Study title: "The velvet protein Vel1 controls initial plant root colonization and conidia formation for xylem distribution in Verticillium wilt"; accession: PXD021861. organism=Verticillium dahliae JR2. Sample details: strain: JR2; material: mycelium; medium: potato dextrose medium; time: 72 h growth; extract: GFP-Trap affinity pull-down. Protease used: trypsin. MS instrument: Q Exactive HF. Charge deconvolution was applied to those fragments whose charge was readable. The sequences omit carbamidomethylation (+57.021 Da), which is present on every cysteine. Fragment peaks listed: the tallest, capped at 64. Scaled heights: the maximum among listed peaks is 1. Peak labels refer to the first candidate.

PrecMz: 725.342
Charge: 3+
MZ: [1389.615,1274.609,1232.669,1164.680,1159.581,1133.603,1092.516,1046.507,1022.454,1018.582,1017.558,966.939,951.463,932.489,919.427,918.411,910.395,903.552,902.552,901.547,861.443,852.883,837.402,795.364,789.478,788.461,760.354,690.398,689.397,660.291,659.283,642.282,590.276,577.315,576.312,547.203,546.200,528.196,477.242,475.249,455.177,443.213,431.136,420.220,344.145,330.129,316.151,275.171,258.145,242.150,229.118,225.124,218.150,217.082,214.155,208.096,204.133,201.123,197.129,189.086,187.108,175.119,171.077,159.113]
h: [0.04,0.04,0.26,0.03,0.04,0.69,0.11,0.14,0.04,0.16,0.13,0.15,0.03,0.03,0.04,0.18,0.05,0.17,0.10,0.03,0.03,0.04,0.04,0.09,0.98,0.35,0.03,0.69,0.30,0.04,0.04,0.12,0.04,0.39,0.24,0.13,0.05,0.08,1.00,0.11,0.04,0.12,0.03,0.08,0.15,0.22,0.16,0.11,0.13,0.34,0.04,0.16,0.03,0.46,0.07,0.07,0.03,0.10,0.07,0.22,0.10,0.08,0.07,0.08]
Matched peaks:
218.150	y2+
275.171	y3+
475.249	y5+
590.276	y6+
918.411	y9+
1046.507	y10+
1159.581	y11+
1274.609	y12+
795.364	y15++
852.883	y16++
910.395	y17++
966.939	y18++
242.150	b2+
201.123	y2-NH3+
258.145	y3-NH3+
1022.454	y19-NH3++
225.124	b2-NH3+
214.155	a2+
Rank 1: LQLDDAEDDLKEAQDAEGAK, almost certain
Modified residues: none
Elemental formula: C89H144N24O39
Calculated mass: 2173.0023 Da
Intensity explained: 18%
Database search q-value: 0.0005
Residues the ladder does not order: L1-Q2, A6-D8, E12-Q14, A16-E17, A19-K20